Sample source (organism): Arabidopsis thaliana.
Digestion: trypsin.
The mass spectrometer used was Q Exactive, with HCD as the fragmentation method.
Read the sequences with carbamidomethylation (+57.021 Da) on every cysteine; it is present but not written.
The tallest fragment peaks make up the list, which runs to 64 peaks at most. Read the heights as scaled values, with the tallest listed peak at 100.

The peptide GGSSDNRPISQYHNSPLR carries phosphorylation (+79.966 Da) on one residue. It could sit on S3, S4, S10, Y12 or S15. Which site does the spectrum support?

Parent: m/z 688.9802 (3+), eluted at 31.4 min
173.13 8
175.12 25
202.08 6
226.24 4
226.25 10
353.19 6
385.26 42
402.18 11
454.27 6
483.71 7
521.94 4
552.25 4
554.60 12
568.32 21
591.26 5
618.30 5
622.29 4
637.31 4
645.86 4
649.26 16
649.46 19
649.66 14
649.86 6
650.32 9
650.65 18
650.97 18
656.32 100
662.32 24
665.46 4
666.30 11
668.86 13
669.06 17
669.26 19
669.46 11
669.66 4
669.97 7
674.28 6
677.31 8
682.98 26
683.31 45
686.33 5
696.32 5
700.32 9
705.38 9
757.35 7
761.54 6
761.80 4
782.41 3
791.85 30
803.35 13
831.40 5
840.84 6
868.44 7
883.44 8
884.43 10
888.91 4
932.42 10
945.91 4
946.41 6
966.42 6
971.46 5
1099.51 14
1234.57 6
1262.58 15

It is S15, and not Y12, that fits y6++ at 402.18, y6 at 803.35 and b12 at 1262.58. It is S15, and not S10, that fits y6 at 803.35, b11 at 1099.51 and b12 at 1262.58. Take y6 at 803.35, b11 at 1099.51 and b12 at 1262.58: this evidence fits S15 and not S4. The answer is S15, corresponding to GGSSDNRPISQYHNS[Phospho]PLR.

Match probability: 0.99
Ion assignments: 175.12 y1, 202.08 b3, 353.19 y6-H3PO4++, 385.26 y3, 402.18 y6++, 454.27 y4-H3PO4, 483.71 y7++, 552.25 y4, 568.32 y5-H3PO4, 591.26 y9++, 649.26 y5-NH3, 656.32 precursor-H3PO4+++, 666.30 y5, 669.97 y17+++, 674.28 b7, 682.98 precursor-H2O+++, 683.31 precursor-NH3+++, 696.32 y11++, 700.32 b13++, 705.38 y6-H3PO4, 757.35 b14++, 782.41 y13-H3PO4++, 791.85 b15-H3PO4++, 803.35 y6, 831.40 y13++, 840.84 b15++, 868.44 y7-H3PO4, 883.44 y15-H3PO4++, 884.43 b9, 888.91 y14++, 932.42 y15++, 945.91 b17++, 946.41 b17++ isotope, 966.42 y7, 971.46 b10, 1099.51 b11, 1262.58 b12